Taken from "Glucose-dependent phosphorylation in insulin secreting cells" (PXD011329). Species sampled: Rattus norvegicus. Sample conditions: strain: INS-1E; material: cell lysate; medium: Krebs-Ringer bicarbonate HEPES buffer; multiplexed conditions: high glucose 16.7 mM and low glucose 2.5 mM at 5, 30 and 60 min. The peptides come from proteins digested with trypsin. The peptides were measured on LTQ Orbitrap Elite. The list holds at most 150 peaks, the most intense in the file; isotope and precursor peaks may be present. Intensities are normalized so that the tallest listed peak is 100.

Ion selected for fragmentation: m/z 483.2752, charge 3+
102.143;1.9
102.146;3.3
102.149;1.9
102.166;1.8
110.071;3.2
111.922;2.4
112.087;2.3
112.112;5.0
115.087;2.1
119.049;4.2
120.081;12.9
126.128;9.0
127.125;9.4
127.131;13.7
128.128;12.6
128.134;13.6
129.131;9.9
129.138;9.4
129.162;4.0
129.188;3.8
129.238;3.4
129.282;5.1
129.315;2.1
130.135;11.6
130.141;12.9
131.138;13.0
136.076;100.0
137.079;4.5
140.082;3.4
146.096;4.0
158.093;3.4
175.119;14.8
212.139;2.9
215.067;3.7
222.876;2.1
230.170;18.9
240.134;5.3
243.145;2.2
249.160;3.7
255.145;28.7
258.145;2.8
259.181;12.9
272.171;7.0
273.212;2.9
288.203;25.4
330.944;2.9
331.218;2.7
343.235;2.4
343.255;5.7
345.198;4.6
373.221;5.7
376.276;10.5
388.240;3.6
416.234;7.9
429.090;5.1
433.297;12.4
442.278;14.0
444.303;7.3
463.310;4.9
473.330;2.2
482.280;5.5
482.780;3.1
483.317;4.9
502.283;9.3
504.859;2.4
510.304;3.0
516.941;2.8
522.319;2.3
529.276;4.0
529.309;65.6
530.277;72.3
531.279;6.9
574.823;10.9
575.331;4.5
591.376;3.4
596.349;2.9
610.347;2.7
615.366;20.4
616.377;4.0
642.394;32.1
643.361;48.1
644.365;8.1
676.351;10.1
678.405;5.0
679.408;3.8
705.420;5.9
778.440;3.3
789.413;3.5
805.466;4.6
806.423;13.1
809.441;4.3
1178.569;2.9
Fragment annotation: 175.12 is y1; 272.17 is y2; 442.28 is y4; 529.31 is y5; 642.39 is y6; 345.20 is b1; 416.23 is b2; 530.28 is b3; 643.36 is b4; 806.42 is b5; 158.09 is y1-NH3; 255.15 is y2-NH3; 388.24 is a2; 502.28 is a3; 615.37 is a4; 240.13 is internal-ISG-H2O; 258.15 is internal-ISG; 112.09 is Imm-R-NH3; 136.08 is Imm-Y; 230.17 is whole tag; 126.13 is reporter; 127.13 is reporter; 127.13 is reporter; 128.13 is reporter; 128.13 is reporter; 129.13 is reporter; 129.14 is reporter; 130.14 is reporter; 130.14 is reporter; 131.14 is reporter; 137.08 is Imm-Y iso1; 531.28 is b3 iso1; 644.37 is b4 iso1
Top candidate: (tmt)-DANLYISGLPR, 99%
Molecular formula: C62[13C]4H107N16[15N]O19
Monoisotopic mass: 1446.8034 Da
Precursor error: +0.3 ppm
Intensity explained: 68%
Bonds covered: 9 of 10
From protein: ELAV-like protein 1 (Elavl1, B5DF91)
Protein's organism: Rattus norvegicus
Measured neutral mass: 1446.804 Da
Order not shown by the fragments: G8-L9